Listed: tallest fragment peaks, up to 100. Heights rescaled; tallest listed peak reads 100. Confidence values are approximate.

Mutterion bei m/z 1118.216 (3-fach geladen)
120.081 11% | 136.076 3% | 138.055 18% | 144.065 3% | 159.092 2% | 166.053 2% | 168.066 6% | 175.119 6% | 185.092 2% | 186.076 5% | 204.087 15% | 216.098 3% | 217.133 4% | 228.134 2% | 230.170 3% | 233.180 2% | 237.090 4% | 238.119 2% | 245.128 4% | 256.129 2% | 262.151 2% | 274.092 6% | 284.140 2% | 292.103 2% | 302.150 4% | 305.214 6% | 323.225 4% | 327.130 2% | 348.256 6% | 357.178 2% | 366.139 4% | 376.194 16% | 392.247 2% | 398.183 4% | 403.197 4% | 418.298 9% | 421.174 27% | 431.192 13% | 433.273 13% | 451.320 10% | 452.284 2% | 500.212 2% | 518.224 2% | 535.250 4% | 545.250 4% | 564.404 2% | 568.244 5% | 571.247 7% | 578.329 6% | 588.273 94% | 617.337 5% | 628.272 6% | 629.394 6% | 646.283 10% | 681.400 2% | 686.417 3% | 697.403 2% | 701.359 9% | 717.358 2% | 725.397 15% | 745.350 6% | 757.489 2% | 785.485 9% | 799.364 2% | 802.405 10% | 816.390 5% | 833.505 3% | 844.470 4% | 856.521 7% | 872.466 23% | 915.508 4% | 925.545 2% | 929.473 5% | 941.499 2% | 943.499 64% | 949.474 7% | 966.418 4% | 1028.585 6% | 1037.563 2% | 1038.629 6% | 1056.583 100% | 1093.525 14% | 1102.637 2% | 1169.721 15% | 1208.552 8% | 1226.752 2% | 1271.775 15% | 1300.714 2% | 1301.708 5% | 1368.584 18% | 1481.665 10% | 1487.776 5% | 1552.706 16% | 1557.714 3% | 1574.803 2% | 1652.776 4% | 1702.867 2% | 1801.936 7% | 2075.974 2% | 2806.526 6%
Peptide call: (+304.21)-LC(+57.02)FFALPFGESQVAIC(+57.02)DGSFTIPDNSR
Reliability: 0.99
Chemical formula: C144[13C]7H227N35[15N]2O45S2; Monoisotopic mass: 3351.6229 Da; Explained intensity: 65%; Cleavages seen: 19 of 26; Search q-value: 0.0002; Source protein: non-specific serine/threonine protein kinase (Bmp2k, A0A8I6GK59); Protein positions: 256-282; Taxon: Rattus norvegicus; Order not shown by the fragments: P7-F8, G9-V13, G18-S19, P23-D24
Explained peaks: 120.081 immonium F; 175.119 y1; 216.098 int(SQ); 217.133 int(PF-CO); 228.134 int(QV); 245.128 int(PF); 262.151 y2; 302.150 int(PFG); 305.214 tag ion; 327.130 int(PDN); 376.194 y3; 418.298 b1; 421.174 int(FGES); 431.192 int(PFGE); 518.224 int(PFGES); 571.247 y5-NH3; 578.329 b2; 588.273 y5; 646.283 int(PFGESQ); 697.403 a3; 701.359 y6; 725.397 b3; 802.405 y7; 844.470 a4; 872.466 b4; 915.508 a5; 943.499 b5; 949.474 y8; 1028.585 a6; 1056.583 b6; 1093.525 y10; 1208.552 y11; 1300.714 b8; 1368.584 y12; 1481.665 y13; 1552.706 y14

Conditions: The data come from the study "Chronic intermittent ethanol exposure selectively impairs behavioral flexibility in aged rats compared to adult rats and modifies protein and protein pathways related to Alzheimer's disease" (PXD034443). Sample origin: Rattus norvegicus. Recorded for this sample: material: hippocampus; time: aged (70 weeks old at start); tmt mix: ethanol gavage and water gavage rats; fraction: 16. The proteins underwent trypsin digestion. Spectra were acquired on Q Exactive HF.